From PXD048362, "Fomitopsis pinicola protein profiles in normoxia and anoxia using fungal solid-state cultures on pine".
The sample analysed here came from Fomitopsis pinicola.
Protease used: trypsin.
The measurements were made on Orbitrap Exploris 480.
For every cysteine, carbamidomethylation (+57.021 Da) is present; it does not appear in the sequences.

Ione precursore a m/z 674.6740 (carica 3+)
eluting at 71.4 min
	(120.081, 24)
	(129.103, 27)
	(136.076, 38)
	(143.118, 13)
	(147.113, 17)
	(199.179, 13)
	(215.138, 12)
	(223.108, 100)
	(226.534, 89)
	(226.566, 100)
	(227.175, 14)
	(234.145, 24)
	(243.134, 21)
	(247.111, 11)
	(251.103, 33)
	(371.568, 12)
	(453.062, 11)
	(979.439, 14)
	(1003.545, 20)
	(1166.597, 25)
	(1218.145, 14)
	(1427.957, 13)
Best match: SYIEYSLYDQADKLVSK
Confidence: very likely, 90%
Mods: none
Theoretical neutral mass: 2020.9993 Da
Mass error: +0.4 ppm
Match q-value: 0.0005
Assignments:
	(120.081, 24) "none"
	(129.103, 27) "y1-H2O+"
	(136.076, 38) "immonium Y"
	(143.118, 13) "none"
	(147.113, 17) "y1+"
	(199.179, 13) "none"
	(215.138, 12) "y4-NH3++"
	(223.108, 100) "a2+"
	(226.534, 89) "none"
	(226.566, 100) "none"
	(227.175, 14) "none"
	(234.145, 24) "y2+"
	(243.134, 21) "int(IE)"
	(247.111, 11) "none"
	(251.103, 33) "b2+"
	(371.568, 12) "none"
	(453.062, 11) "none"
	(979.439, 14) "none"
	(1003.545, 20) "y9+"
	(1166.597, 25) "y10+"
	(1218.145, 14) "none"
	(1427.957, 13) "none"